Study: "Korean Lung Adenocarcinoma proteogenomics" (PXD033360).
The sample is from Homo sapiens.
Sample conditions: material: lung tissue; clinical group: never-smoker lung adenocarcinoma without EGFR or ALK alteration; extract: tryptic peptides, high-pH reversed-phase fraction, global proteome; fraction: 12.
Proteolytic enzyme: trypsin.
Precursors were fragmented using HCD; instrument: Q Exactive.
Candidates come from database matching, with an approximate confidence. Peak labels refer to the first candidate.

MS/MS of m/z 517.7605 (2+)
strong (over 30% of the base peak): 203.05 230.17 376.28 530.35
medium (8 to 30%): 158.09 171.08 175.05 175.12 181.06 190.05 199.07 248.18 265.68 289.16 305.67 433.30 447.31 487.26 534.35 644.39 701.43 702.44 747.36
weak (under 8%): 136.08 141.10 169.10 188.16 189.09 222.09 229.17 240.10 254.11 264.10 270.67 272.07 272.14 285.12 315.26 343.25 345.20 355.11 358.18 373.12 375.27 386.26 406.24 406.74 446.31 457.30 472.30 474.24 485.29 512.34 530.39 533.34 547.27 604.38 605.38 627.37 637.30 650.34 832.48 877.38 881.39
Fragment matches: y3 (530.35), y1 (376.28), tag ion (230.17), b1 (203.05), y2 (433.30), a1 (175.05), y4 (644.39), b2-H2O (272.07), y4-NH3 (627.37), y6 (832.48), b3-H2O (373.12), y3-H2O (512.34)
Match: (ac)-C(cam)STNPGK(tmt)
Conf.: confident
PTMs: acetylation on the N-terminus, carbamidomethylation on C1 and a TMT 6/10/11-plex tag on K7
Explained intensity: 45%
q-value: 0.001
Measured neutral mass: 1033.506 Da
Residues whose order the peaks leave open: S2-T3